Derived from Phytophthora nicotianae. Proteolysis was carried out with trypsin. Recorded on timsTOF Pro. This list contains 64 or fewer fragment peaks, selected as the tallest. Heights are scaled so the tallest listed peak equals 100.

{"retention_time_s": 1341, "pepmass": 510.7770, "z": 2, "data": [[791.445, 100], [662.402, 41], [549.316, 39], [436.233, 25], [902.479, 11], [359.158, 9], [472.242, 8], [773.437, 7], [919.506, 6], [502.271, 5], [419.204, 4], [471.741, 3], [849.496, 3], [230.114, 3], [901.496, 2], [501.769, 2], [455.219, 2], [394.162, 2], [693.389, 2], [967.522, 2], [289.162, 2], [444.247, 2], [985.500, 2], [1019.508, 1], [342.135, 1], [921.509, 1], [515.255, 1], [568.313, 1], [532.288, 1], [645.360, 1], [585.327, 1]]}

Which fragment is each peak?
  791.445 y7
  662.402 y6
  549.316 y5
  436.233 y4
  902.479 y8-NH3
  359.158 b3
  472.242 b4
  773.437 y7-H2O
  919.506 y8
  502.271 p-NH3 2+
  419.204 y4-NH3
  230.114 b2
  901.496 y8-H2O
  501.769 p-H2O 2+
  455.219 b4-NH3
  289.162 y3
  444.247 a4
  342.135 b3-NH3
  532.288 y5-NH3
  585.327 b5

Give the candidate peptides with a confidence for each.
TQELIFGGR (confidence 99%)

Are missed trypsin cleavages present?
No missed sites.

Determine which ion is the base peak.
At m/z 791.445: y7, corresponding to the last 7 residues (ELIFGGR), charge 1+.

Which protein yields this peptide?
AMP-dependent synthetase/ligase domain-containing protein (L917_20861, W2JZE6), residues 444 to 452 (shared; other genes: 2).